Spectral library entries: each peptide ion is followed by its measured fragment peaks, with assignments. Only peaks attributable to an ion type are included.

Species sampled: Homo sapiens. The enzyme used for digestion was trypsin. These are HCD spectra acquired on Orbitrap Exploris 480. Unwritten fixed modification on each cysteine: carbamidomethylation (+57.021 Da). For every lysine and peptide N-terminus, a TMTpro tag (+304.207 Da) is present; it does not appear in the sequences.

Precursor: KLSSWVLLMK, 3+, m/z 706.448
m/z 159.092 (16) "Imm-W"
m/z 305.214 (86) "intact tag"
m/z 451.319 (95) "y1"
m/z 469.319 (11) "b3 2+"
m/z 512.836 (40) "b4 2+"
m/z 582.360 (71) "y2"
m/z 596.871 (11) "b5-H2O 2+"
m/z 605.874 (100) "b5 2+"
m/z 655.409 (92) "b6 2+"
m/z 695.443 (79) "y3"
m/z 711.951 (82) "b7 2+"
m/z 768.492 (13) "b8 2+"
m/z 808.529 (55) "y4"
m/z 907.598 (15) "y5"
m/z 1309.815 (12) "b6"
m/z 1422.897 (10) "b7"
Confidence: confident

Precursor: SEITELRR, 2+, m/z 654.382
m/z 112.087 (9) "Imm-R-NH3"
m/z 158.092 (9) "y1-NH3"
m/z 175.119 (100) "y1"
m/z 305.214 (7) "intact tag"
m/z 392.246 (6) "b1"
m/z 444.303 (8) "y3"
m/z 521.288 (9) "b2"
m/z 567.326 (9) "b7 2+"
m/z 645.377 (15) "precursor-H2O 2+"
m/z 645.870 (41) "precursor-NH3 2+"
m/z 787.476 (5) "y6"
m/z 846.450 (5) "b5-H2O"
m/z 864.461 (22) "b5"
m/z 977.542 (9) "b6"
m/z 1105.657 (10) "a7"
m/z 1133.649 (24) "b7"
Confidence: fairly confident

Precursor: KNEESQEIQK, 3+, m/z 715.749
m/z 305.214 (61) "intact tag"
m/z 451.319 (100) "y1"
m/z 555.325 (24) "b4 2+"
m/z 579.377 (61) "y2"
m/z 598.839 (19) "b5 2+"
m/z 662.872 (17) "b6 2+"
m/z 692.461 (33) "y3"
m/z 727.392 (80) "b7 2+"
m/z 737.516 (14) "b1"
m/z 783.933 (28) "b8 2+"
m/z 821.502 (25) "y4"
m/z 847.963 (20) "b9 2+"
m/z 1036.594 (15) "y6"
m/z 1408.722 (16) "y9"
Confidence: confident